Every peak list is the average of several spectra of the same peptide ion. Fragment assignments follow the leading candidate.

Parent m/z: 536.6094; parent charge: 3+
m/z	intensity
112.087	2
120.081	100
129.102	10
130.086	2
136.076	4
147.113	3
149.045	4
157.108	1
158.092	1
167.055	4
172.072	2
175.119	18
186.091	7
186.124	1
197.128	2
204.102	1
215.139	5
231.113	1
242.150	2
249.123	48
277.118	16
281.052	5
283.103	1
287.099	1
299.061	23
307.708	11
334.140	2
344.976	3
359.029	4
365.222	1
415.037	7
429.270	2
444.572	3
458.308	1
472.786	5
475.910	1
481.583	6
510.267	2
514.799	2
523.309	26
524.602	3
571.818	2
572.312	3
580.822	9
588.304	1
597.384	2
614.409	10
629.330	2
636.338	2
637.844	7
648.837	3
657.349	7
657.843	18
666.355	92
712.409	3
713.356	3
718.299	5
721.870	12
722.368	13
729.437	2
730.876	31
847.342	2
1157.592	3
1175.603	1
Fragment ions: y1+ = 175.119; y5+ = 614.409; y5++ = 307.708; y6+ = 729.437; y6++ = 365.222; y7++ = 429.270; y8++ = 472.786; y9++ = 523.309; y10++ = 580.822; y11++ = 637.844; y12++ = 666.355; y12+++ = 444.572; y13++ = 730.876; b2+ = 277.118; b3+ = 334.140; y1-H2O+ = 157.108; y1-NH3+ = 158.092; y5-NH3+ = 597.384; y6-NH3+ = 712.409; y9-NH3++ = 514.799; y10-H2O++ = 571.818; y10-NH3++ = 572.312; y11-NH3++ = 629.330; y12-H2O++ = 657.349; y12-NH3++ = 657.843; y13-H2O++ = 721.870; y13-NH3++ = 722.368; a2+ = 249.123; GN internal = 172.072; GND internal = 287.099; R-NH3 immonium = 112.087; F immonium = 120.081
Proposed peptide: FEGNDTSKDAVLRR
Estimated confidence: secure
Other contenders: none found
Formula: C67H110N22O24
Matched intensity: 79%
Cleavages seen: 10 of 13
Protein: Outer membrane protein assembly factor BamA (bamA, P0A940)
Residues: 354-367
Taxon: Escherichia coli
Order not shown by the fragments: A10-R13

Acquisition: Biological source: Escherichia coli. Which fragmentation method? HCD.